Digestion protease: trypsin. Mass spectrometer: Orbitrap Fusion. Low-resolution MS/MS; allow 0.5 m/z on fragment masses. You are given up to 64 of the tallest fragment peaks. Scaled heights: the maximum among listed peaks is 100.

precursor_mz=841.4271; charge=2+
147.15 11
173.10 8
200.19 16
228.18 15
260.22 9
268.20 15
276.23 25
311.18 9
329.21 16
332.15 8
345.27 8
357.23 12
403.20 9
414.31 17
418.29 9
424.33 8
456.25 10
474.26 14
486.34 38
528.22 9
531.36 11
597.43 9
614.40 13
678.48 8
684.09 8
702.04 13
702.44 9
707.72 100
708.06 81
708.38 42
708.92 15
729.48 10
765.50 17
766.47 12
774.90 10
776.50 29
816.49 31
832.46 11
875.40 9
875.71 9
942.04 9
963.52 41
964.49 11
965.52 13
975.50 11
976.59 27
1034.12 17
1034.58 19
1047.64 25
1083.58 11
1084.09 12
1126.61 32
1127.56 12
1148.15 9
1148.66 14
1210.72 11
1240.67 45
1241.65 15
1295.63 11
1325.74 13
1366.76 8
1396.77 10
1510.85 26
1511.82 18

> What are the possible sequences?
LGTGINYFSDQPELK
How sure: confident

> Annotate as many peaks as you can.
147.15  y1
260.22  y2
311.18  b4-H2O
329.21  b4
414.31  a5
424.33  b5-H2O
486.34  y4
597.43  y5-NH3
614.40  y5
702.44  b7-NH3
729.48  y6
816.49  y7
832.46  prec-H2O^2+
963.52  y8
964.49  y8 13C
1126.61  y9
1127.56  y9 13C
1240.67  y10
1241.65  y10 13C
1511.82  y13

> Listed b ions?
b4.

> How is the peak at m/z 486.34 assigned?
m/z 486.34 is identified as y4, representing the last 4 residues (PELK), charge 1+.

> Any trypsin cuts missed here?
Missed sites: 0.